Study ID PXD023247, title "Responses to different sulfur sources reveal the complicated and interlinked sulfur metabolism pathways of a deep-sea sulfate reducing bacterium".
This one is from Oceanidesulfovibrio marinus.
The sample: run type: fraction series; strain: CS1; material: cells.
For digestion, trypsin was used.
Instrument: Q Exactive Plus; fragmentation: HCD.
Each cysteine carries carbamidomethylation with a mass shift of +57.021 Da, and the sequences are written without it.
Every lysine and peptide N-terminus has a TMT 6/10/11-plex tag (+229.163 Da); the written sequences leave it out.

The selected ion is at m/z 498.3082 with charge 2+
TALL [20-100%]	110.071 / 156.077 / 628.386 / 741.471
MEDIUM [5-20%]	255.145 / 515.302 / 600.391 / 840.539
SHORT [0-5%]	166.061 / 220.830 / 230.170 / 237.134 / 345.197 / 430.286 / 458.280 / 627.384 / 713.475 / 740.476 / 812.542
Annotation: 110.071: immonium H, 156.077: y1, 230.170: cleaved tag, 237.134: y2-H2O, 255.145: y2, 345.197: b1, 430.286: a2, 458.280: b2, 515.302: b3, 600.391: a4, 628.386: b4, 713.475: a5, 741.471: b5, 812.542: a6, 840.539: b6
Ranked matches:
1) DIGLIVH (99%)
PTMs: only the fixed ones | Theoretical neutral mass: 994.6014 Da | Precursor error: +0.4 ppm | Matched intensity: 98% | Protein: 2-amino-3,7-dideoxy-D-threo-hept-6-ulosonate synthase (DQK91_05055, A0A6P1ZNY8) | Location: 72-78 | Species: Oceanidesulfovibrio marinus | Observed mass: 994.602 Da